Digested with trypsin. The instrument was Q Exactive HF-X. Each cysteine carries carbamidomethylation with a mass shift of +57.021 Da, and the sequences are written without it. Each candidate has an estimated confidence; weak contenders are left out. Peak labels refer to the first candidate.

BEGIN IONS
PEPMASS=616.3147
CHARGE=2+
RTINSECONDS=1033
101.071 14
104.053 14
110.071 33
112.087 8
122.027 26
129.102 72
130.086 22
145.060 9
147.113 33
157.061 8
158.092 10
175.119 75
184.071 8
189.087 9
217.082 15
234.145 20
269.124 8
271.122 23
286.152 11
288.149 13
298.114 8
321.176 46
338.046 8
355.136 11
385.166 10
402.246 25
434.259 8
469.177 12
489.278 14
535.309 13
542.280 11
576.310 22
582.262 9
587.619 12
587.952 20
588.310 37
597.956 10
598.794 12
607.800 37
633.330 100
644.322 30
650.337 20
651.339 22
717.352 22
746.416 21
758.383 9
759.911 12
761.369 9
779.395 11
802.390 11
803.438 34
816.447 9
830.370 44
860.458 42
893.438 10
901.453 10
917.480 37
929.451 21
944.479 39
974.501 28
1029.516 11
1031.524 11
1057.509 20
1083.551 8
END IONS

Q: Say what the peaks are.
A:
y1 +R	175.12
y3 +VQ	402.25
y5 +GE	588.31
y6 +E	717.35
y8 +NL	944.48
b2 +MR	288.15
b5 +NLE	644.32
b8 +GEV	929.45
b9 +Q	1057.51
y1-NH3	158.09
y2-NH3	286.15
y9-NH3	1083.55
y9-NH3++	542.28
b2-NH3	271.12
b3-NH3	385.17
a8	901.45
a9	1029.52
precursor-NH3++	607.80
imm(Q)	101.07
imm(M)	104.05
imm(R-NH3)	112.09

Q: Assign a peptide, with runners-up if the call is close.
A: {"MRNLEGEVQR": "99%"}